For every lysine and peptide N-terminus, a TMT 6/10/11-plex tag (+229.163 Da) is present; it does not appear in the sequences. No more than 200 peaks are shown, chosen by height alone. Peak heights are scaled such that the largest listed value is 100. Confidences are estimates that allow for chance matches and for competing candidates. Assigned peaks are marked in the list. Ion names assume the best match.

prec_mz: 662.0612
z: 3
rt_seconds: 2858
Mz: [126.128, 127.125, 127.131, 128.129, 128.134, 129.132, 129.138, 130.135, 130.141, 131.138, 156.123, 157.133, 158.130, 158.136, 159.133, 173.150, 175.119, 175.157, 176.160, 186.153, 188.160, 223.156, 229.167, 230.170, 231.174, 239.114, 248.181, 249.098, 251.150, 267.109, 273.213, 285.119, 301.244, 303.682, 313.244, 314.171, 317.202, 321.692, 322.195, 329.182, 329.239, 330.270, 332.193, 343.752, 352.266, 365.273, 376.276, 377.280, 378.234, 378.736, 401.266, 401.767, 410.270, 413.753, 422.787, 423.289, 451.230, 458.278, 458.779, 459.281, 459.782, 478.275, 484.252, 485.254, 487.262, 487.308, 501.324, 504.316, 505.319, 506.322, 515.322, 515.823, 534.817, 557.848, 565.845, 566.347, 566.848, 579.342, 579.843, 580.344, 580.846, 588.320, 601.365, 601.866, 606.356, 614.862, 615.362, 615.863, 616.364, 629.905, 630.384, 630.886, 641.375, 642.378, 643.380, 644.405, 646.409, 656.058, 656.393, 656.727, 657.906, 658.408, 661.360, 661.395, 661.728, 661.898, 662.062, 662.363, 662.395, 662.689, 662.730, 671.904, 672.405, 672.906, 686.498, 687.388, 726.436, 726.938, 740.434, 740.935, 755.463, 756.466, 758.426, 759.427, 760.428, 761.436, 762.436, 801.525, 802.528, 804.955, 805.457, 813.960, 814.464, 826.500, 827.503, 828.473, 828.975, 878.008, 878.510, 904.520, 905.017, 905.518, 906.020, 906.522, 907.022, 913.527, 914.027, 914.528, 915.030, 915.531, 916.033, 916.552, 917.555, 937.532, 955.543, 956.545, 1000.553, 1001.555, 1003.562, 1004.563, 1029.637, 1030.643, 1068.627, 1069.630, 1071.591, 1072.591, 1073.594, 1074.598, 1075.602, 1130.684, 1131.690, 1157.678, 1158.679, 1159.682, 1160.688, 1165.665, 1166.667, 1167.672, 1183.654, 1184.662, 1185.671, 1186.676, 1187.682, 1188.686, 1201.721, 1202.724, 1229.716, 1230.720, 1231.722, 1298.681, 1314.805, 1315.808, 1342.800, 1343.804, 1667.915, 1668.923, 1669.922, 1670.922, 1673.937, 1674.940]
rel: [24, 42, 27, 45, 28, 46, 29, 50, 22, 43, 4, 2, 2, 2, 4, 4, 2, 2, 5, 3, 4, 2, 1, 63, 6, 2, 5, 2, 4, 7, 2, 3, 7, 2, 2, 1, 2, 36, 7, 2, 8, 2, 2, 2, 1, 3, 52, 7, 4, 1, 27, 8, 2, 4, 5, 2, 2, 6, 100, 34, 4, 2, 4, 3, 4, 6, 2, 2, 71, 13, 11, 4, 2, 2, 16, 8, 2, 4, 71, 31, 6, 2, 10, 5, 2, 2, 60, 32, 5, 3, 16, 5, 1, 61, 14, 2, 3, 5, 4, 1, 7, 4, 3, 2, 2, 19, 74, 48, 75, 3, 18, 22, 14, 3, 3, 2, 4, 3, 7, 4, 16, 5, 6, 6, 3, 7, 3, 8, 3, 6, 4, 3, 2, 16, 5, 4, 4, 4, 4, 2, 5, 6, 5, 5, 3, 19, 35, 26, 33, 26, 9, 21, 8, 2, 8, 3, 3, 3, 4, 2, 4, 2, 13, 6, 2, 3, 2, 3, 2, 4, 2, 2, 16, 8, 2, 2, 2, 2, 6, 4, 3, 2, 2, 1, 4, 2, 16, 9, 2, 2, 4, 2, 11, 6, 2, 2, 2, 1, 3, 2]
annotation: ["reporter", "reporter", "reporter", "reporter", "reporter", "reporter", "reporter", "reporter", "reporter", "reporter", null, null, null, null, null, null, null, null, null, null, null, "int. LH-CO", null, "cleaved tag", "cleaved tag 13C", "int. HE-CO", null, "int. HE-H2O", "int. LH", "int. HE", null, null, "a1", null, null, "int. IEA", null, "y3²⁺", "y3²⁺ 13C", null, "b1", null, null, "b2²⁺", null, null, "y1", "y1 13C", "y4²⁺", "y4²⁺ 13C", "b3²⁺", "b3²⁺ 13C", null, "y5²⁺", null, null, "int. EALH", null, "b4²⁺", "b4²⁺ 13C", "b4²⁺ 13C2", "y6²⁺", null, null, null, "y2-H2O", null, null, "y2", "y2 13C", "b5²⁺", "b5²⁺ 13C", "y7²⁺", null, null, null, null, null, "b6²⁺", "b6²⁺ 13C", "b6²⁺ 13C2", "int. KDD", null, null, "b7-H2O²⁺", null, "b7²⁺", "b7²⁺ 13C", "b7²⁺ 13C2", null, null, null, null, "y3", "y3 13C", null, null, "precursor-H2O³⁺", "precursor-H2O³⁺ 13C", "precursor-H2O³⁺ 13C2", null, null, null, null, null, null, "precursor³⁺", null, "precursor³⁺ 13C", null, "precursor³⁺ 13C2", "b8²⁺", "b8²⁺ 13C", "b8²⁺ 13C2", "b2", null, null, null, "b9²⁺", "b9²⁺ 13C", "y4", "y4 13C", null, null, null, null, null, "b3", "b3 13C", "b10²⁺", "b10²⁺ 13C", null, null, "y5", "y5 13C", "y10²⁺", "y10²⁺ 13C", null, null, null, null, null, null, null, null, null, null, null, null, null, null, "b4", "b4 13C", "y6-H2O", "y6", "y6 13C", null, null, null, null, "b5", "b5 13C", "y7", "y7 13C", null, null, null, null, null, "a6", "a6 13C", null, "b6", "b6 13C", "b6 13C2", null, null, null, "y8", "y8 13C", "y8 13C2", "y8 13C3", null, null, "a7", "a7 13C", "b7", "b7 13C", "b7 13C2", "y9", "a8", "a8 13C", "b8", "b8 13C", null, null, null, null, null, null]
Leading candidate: VKDDIEALHEK
Chance of being right: 99%
PTMs: only the fixed ones | Molecular formula: C80[13C]12H153N18[15N]3O26 | Cleavages seen: 10 of 10 | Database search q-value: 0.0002 | Species: Drosophila melanogaster | Precursor neutral mass: 1983.162 Da

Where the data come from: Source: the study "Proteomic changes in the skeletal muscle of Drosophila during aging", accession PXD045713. In terms of species, the sample is from Drosophila melanogaster. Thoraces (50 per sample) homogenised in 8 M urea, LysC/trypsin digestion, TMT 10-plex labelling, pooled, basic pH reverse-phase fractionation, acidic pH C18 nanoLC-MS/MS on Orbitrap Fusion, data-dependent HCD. Conditions of this sample: run type: fraction series; strain: w1118; material: thorax (skeletal muscle), male; mixed conditions: age 1 week and 8 weeks; fraction: 13. Proteolysis: trypsin. Fragmentation: HCD; instrument: Orbitrap Fusion.